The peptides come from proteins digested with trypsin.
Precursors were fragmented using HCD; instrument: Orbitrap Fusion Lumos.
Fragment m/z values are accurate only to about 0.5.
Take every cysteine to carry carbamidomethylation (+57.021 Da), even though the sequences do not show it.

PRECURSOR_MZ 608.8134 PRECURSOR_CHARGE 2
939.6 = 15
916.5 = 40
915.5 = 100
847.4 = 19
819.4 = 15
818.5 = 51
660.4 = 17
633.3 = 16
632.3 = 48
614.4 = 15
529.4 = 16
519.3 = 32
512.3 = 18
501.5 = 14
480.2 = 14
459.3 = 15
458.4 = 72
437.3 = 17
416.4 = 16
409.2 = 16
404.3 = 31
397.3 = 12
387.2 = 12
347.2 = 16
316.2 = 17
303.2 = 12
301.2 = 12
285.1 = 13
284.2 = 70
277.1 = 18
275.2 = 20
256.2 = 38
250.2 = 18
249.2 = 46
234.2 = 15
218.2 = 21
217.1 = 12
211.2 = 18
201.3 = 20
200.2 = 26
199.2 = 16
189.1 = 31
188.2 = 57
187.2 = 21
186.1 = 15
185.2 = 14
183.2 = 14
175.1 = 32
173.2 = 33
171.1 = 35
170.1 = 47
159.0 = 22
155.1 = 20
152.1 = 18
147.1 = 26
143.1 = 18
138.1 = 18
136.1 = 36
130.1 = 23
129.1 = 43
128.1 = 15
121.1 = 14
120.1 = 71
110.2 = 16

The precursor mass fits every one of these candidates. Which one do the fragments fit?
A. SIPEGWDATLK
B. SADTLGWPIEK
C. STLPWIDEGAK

C fits best. Compare the matched b and y ions: 2 for A, 3 for B and 11 for C.

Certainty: 99%
Peak labels: 129.1 is y1-H2O, 147.1 is y1, 159.0 is W immonium, 200.2 is y2-H2O, 218.2 is y2, 275.2 is y3, 284.2 is b3-H2O, 387.2 is y4-NH3, 404.3 is y4, 458.4 is y8^2, 519.3 is y5, 614.4 is y6-H2O, 632.3 is y6, 633.3 is y6 M+1, 818.5 is y7, 819.4 is y7 M+1, 915.5 is y8, 916.5 is y8 M+1